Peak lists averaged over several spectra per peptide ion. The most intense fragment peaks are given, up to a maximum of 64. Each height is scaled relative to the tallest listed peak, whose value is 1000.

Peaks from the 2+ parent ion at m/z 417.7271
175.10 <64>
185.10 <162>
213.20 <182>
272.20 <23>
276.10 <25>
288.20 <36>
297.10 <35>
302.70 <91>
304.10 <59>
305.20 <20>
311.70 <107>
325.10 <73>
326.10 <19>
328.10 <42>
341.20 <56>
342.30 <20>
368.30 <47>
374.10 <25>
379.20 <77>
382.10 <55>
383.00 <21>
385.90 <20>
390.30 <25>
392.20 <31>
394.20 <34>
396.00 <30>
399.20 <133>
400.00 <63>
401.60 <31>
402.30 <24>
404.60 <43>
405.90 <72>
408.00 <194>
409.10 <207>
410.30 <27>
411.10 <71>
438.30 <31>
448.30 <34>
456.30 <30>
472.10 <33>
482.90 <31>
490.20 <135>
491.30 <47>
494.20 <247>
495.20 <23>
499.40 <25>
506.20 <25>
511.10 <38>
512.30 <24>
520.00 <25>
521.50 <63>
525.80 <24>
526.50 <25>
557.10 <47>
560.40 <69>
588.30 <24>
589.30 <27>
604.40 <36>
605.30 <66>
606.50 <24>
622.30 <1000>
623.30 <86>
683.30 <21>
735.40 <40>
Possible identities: {"VLQDGFR": 0.98}
Chemical formula: C37H59N11O11; Monoisotopic mass: 833.4396 Da; Share of listed intensity explained: 49%; Cleavages seen: 5 of 6; Organism: Schizosaccharomyces pombe
Ion assignments: y1 (175.10); a2 (185.10); b2 (213.20); y5-H2O^2+ (302.70); y5^2+ (311.70); b3 (341.20); y3 (379.20); b4-H2O (438.30); b4 (456.30); y4 (494.20); y5-NH3 (605.30); y5 (622.30); y5 13C (623.30); y6 (735.40)

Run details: The sample originates from Schizosaccharomyces pombe. Fragmentation: CID. Fragments were measured at unit resolution, so match them within 0.5 m/z.